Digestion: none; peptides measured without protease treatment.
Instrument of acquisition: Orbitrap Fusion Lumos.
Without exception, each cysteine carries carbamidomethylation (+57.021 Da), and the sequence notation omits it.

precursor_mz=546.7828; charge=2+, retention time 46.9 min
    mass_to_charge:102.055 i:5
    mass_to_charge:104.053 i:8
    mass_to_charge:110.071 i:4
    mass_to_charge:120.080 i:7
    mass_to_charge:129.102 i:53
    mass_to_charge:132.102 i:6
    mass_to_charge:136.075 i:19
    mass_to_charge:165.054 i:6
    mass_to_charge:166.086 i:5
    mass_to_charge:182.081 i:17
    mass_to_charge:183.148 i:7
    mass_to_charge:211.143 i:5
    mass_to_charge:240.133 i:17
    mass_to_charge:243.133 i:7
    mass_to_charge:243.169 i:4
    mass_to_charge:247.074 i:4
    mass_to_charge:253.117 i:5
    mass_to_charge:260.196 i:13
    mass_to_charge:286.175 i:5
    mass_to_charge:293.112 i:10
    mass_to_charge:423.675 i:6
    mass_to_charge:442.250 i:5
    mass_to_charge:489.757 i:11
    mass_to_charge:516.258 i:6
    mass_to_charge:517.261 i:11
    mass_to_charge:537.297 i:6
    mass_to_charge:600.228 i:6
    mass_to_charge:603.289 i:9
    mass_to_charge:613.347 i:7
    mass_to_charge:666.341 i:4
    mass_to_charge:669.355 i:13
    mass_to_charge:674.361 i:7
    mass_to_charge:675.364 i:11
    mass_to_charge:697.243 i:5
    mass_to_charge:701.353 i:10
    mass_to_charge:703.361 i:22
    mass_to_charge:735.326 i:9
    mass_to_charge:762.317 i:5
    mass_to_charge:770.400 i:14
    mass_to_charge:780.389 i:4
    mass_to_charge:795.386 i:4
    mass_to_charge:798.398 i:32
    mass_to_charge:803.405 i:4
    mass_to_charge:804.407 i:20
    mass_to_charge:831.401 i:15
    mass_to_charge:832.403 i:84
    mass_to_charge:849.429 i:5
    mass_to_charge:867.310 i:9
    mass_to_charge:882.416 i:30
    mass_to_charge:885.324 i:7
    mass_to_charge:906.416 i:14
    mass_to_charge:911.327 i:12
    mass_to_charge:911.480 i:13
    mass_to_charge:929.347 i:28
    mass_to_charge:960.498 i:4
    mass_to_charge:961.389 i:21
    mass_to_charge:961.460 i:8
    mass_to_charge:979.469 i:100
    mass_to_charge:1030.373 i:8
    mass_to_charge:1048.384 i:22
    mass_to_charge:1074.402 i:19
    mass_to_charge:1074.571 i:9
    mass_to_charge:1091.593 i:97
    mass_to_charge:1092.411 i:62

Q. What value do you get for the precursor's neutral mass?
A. The expression (m/z − 1.00728) × 2 evaluates to 1091.551 Da.

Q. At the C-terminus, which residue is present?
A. Y, that is, tyrosine.

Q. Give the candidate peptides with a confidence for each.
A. LPSEKNLEY [0.99]

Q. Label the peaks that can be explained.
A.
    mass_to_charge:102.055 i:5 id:Imm-E
    mass_to_charge:104.053 i:8 id:unassigned
    mass_to_charge:110.071 i:4 id:unassigned
    mass_to_charge:120.080 i:7 id:unassigned
    mass_to_charge:129.102 i:53 id:unassigned
    mass_to_charge:132.102 i:6 id:unassigned
    mass_to_charge:136.075 i:19 id:Imm-Y
    mass_to_charge:165.054 i:6 id:unassigned
    mass_to_charge:166.086 i:5 id:unassigned
    mass_to_charge:182.081 i:17 id:y1
    mass_to_charge:183.148 i:7 id:a2
    mass_to_charge:211.143 i:5 id:b2
    mass_to_charge:240.133 i:17 id:unassigned
    mass_to_charge:243.133 i:7 id:unassigned
    mass_to_charge:243.169 i:4 id:unassigned
    mass_to_charge:247.074 i:4 id:unassigned
    mass_to_charge:253.117 i:5 id:unassigned
    mass_to_charge:260.196 i:13 id:unassigned
    mass_to_charge:286.175 i:5 id:unassigned
    mass_to_charge:293.112 i:10 id:y2-H2O
    mass_to_charge:423.675 i:6 id:unassigned
    mass_to_charge:442.250 i:5 id:unassigned
    mass_to_charge:489.757 i:11 id:unassigned
    mass_to_charge:516.258 i:6 id:unassigned
    mass_to_charge:517.261 i:11 id:unassigned
    mass_to_charge:537.297 i:6 id:b5-H2O
    mass_to_charge:600.228 i:6 id:unassigned
    mass_to_charge:603.289 i:9 id:unassigned
    mass_to_charge:613.347 i:7 id:unassigned
    mass_to_charge:666.341 i:4 id:y5
    mass_to_charge:669.355 i:13 id:b6
    mass_to_charge:674.361 i:7 id:unassigned
    mass_to_charge:675.364 i:11 id:unassigned
    mass_to_charge:697.243 i:5 id:unassigned
    mass_to_charge:701.353 i:10 id:unassigned
    mass_to_charge:703.361 i:22 id:unassigned
    mass_to_charge:735.326 i:9 id:unassigned
    mass_to_charge:762.317 i:5 id:unassigned
    mass_to_charge:770.400 i:14 id:unassigned
    mass_to_charge:780.389 i:4 id:unassigned
    mass_to_charge:795.386 i:4 id:y6
    mass_to_charge:798.398 i:32 id:unassigned
    mass_to_charge:803.405 i:4 id:unassigned
    mass_to_charge:804.407 i:20 id:unassigned
    mass_to_charge:831.401 i:15 id:unassigned
    mass_to_charge:832.403 i:84 id:unassigned
    mass_to_charge:849.429 i:5 id:unassigned
    mass_to_charge:867.310 i:9 id:unassigned
    mass_to_charge:882.416 i:30 id:y7
    mass_to_charge:885.324 i:7 id:unassigned
    mass_to_charge:906.416 i:14 id:unassigned
    mass_to_charge:911.327 i:12 id:unassigned
    mass_to_charge:911.480 i:13 id:b8
    mass_to_charge:929.347 i:28 id:unassigned
    mass_to_charge:960.498 i:4 id:unassigned
    mass_to_charge:961.389 i:21 id:unassigned
    mass_to_charge:961.460 i:8 id:y8-H2O
    mass_to_charge:979.469 i:100 id:y8
    mass_to_charge:1030.373 i:8 id:unassigned
    mass_to_charge:1048.384 i:22 id:unassigned
    mass_to_charge:1074.402 i:19 id:unassigned
    mass_to_charge:1074.571 i:9 id:unassigned
    mass_to_charge:1091.593 i:97 id:unassigned
    mass_to_charge:1092.411 i:62 id:unassigned

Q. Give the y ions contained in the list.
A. y1, y5, y6, y7 and y8.

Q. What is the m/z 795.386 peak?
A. It is y6 at m/z 795.386: the last 6 residues (EKNLEY), charge 1+.

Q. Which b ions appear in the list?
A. b2, b6 and b8.

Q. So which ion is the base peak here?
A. Identity of m/z 979.469: y8 - the last 8 residues (PSEKNLEY), charge 1+.